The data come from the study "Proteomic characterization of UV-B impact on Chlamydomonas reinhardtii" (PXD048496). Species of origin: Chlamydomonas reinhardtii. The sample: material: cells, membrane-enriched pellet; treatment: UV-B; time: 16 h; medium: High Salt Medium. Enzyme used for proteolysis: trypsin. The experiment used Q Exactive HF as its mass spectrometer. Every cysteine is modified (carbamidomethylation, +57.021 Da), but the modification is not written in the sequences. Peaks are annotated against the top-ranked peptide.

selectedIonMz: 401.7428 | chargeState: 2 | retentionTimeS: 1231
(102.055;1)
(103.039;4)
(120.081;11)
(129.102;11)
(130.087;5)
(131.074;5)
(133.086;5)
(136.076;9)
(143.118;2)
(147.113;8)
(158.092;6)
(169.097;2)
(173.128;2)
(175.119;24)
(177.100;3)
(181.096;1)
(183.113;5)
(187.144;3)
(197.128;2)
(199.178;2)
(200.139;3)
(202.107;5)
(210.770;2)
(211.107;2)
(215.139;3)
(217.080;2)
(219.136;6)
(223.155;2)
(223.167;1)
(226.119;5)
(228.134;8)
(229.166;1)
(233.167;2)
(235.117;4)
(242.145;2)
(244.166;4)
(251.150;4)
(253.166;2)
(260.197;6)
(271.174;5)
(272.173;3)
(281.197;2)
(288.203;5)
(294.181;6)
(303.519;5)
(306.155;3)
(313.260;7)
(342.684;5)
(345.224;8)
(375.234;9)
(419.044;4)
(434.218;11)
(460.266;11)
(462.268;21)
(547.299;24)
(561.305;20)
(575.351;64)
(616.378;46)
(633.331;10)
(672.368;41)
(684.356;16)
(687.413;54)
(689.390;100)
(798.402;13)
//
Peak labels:
175.119  y1
288.203  y2
375.234  y3
462.268  y4
575.351  y5
689.390  y6
228.134  b2
158.092  y1-NH3
271.174  y2-NH3
672.368  y6-NH3
211.107  b2-NH3
200.139  a2
Candidate peptides:
- INLSSIR | 0.98
Mods: none
Monoisotopic mass: 801.4709 Da
Precursor mass error: +0.2 ppm
Explained intensity: 43%
Cleavages seen: 6 of 6
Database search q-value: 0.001
Measured neutral mass: 801.471 Da
Stretches of unproven order: none